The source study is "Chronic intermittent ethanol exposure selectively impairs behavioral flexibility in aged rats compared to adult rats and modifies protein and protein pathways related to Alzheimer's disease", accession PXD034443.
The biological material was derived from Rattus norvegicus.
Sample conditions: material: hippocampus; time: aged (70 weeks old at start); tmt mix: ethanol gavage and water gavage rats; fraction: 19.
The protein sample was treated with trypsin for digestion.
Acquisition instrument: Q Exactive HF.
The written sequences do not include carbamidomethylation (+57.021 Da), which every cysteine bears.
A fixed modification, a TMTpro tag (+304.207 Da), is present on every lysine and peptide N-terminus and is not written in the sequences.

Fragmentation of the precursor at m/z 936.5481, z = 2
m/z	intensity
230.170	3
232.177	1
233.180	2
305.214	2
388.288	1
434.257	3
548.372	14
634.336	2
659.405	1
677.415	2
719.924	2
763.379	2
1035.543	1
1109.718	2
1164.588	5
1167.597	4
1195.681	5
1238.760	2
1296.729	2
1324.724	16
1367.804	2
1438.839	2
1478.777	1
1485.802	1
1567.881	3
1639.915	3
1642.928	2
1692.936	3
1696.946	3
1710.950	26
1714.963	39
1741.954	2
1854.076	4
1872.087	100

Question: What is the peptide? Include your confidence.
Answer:
- EAEEKEPK (99%)

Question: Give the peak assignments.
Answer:
- 305.214: intact tag
- 434.257: b1
- 548.372: y2
- 634.336: b3
- 659.405: y3-H2O
- 677.415: y3
- 719.924: y7²⁺
- 763.379: b4
- 1109.718: y4
- 1195.681: b5
- 1238.760: y5
- 1296.729: a6
- 1324.724: b6
- 1367.804: y6
- 1438.839: y7
- 1872.087: precursor

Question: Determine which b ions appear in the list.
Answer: b1, b3, b4, b5 and b6.